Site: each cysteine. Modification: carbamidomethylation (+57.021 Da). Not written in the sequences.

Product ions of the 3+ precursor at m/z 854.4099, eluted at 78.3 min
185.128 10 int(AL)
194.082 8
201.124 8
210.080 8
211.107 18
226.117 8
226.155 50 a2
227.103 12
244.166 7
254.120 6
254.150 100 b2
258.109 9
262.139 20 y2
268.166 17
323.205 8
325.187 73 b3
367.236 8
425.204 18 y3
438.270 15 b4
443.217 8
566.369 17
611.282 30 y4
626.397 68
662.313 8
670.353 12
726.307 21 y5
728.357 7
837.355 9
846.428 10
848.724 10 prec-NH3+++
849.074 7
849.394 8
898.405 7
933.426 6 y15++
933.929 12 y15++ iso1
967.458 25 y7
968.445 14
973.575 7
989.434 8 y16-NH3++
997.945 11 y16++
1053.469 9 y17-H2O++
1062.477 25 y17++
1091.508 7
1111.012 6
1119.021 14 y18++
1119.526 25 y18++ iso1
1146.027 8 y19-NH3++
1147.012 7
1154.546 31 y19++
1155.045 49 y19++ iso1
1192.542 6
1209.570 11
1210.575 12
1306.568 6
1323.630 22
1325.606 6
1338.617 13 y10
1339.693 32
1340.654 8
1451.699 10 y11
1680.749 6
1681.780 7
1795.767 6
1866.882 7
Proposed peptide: (+26)-VQALEEANNDLENKIQDWYDK (high, 85%)
Monoisotopic mass: 2560.2082 Da; Precursor error: -0.1 ppm; Protein's organism: Homo sapiens

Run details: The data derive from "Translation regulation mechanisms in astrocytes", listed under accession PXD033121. Sampled organism(s): Mus musculus. The digest was prepared with trypsin. The fragmentation method was HCD, and the measurements were made on Q Exactive HF.